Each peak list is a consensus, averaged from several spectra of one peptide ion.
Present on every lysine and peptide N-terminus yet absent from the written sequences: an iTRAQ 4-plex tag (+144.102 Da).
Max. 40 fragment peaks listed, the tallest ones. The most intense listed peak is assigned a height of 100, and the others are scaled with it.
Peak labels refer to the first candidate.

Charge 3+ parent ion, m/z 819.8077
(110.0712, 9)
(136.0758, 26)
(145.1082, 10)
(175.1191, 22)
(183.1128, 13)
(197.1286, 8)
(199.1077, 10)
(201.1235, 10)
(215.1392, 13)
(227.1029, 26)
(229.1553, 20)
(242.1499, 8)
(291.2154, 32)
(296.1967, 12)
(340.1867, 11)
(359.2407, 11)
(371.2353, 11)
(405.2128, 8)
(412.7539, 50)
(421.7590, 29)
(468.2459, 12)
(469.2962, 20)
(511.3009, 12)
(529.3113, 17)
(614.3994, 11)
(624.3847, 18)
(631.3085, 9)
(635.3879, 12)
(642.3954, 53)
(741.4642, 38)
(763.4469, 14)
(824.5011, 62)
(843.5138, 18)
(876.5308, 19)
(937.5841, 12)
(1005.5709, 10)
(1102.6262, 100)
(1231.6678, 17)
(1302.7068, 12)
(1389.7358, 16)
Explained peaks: y1 175.1191; y3 359.2407; y5 635.3879; y6 763.4469; y7 876.5308; y8 1005.5709; y9 1102.6262; y10 1231.6678; y11 1302.7068; y12 1389.7358; b4 529.3113; b5 642.3954; b6 741.4642; b4-H2O 511.3009; b5-H2O 624.3847; b7-H2O 824.5011; b8-H2O 937.5841; a5 614.3994; internal SL-H2O 183.1128; internal TL-H2O 197.1286; internal EP-CO 199.1077; internal SL 201.1235; internal TL 215.1392; internal EP 227.1029; internal IQ 242.1499; internal PEI 340.1867; internal IQY 405.2128; internal PEIQ 468.2459; internal PEIQY 631.3085; immonium Y 136.0758; whole tag 145.1082
Proposed sequence: LSPSLVTLLSAEPEIQYIALR
Confidence in the match: confident
Other possibilities: none close
Formula: C110[13C]3H189N26[15N]O33; Share of listed intensity explained: 76%; Bond coverage: 13 of 20

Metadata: The sample is from Plasmodium falciparum. Precursors were fragmented using HCD.